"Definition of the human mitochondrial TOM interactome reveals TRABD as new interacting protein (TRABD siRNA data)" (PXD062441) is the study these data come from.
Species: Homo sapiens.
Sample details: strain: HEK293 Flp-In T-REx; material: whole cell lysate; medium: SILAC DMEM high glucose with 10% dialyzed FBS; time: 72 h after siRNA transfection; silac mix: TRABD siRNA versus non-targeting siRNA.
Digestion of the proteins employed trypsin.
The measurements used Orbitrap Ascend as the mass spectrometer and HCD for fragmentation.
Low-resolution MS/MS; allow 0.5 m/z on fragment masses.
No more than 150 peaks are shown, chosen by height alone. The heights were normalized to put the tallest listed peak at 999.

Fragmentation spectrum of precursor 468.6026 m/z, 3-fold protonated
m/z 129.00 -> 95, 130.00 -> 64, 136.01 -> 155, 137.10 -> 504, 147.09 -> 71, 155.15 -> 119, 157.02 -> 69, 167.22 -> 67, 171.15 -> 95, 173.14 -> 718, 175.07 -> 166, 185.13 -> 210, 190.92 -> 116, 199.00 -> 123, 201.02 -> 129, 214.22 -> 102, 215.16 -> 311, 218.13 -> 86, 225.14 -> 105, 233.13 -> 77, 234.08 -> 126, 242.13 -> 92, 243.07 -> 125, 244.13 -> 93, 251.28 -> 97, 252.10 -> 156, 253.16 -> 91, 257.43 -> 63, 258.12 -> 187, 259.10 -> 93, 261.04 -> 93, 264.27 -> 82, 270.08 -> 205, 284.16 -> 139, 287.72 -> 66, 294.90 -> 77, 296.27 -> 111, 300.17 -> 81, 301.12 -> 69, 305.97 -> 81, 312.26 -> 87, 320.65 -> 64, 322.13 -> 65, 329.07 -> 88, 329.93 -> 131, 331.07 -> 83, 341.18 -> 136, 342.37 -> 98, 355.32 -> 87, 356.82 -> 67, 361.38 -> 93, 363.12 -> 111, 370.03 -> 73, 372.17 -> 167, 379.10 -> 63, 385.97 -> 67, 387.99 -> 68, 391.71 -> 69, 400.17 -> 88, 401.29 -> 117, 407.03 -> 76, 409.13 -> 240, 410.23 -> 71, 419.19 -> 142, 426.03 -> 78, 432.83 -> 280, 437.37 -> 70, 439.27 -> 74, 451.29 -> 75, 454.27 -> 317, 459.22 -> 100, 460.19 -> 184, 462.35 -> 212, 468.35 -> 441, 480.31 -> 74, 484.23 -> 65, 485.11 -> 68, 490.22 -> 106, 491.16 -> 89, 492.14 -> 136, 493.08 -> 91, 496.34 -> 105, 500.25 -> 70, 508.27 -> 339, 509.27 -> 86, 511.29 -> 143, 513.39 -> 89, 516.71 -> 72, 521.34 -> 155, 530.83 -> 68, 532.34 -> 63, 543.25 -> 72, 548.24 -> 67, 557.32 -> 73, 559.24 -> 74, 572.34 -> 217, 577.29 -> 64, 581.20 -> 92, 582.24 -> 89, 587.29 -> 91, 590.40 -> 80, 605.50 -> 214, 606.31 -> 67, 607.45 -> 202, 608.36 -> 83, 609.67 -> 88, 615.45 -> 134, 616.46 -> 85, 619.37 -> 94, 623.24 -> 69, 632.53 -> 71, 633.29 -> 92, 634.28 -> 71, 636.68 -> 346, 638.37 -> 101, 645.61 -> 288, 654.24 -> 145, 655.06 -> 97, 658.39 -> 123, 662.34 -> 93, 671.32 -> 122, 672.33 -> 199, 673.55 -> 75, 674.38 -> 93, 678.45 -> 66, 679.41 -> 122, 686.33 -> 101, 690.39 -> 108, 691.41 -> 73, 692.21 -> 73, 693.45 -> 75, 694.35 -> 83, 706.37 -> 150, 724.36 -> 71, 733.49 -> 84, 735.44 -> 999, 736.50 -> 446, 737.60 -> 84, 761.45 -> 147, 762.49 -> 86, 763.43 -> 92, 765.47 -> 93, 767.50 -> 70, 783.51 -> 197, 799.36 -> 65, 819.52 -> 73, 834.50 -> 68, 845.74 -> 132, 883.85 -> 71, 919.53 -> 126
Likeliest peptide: LEELK(+8.01)ESILADK(+8.01) - 0.99
Formula: C49[13C]12H106N10[15N]4O22
Share of listed intensity explained: 14%
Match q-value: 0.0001
Protein match: 26S proteasome non-ATPase regulatory subunit 10 (PSMD10, O75832)
Protein positions: 19-30
Order not fixed by the main ion series: L1-E2
Interpreted peaks:
m/z 155.15: y1
m/z 270.08: y2
m/z 341.18: y3
m/z 454.27: y4
m/z 654.24: y6
m/z 783.51: y7
m/z 919.53: y8
m/z 243.07: b2
m/z 372.17: b3
m/z 485.11: b4
m/z 419.19: b7^2+
m/z 532.34: b9^2+
m/z 137.10: y1-H2O
m/z 215.16: a2